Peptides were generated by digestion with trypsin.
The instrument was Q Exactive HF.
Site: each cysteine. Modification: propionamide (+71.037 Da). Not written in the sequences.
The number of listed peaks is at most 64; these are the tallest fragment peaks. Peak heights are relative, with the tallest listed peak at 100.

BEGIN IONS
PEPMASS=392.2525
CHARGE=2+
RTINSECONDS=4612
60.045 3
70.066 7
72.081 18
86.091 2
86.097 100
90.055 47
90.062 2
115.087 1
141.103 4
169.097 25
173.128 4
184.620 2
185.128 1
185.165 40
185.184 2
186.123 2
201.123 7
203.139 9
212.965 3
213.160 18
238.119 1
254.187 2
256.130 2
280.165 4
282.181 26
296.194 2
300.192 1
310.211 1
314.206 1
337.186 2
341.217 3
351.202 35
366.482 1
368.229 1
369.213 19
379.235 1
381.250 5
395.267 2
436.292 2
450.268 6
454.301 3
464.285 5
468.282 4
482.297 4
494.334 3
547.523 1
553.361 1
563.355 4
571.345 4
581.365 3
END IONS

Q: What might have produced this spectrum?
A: VLPALSLA (99%)

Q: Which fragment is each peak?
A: 60.045: S immonium, 70.066: P immonium, 72.081: V immonium, 86.097: L/I immonium, 90.055: y1, 141.103: internal-PA-28, 169.097: internal-PA, 173.128: internal-LS-28, 185.128: y2-18, 185.165: a2, 201.123: internal-LS, 203.139: y2, 213.160: b2, 282.181: internal-LPA, 296.194: internal-LSL-18, 310.211: b3, 314.206: internal-LSL, 369.213: internal-PALS, 381.250: b4, 395.267: internal-LPAL, 482.297: internal-PALSL, 494.334: b5, 563.355: b6-18, 571.345: y6, 581.365: b6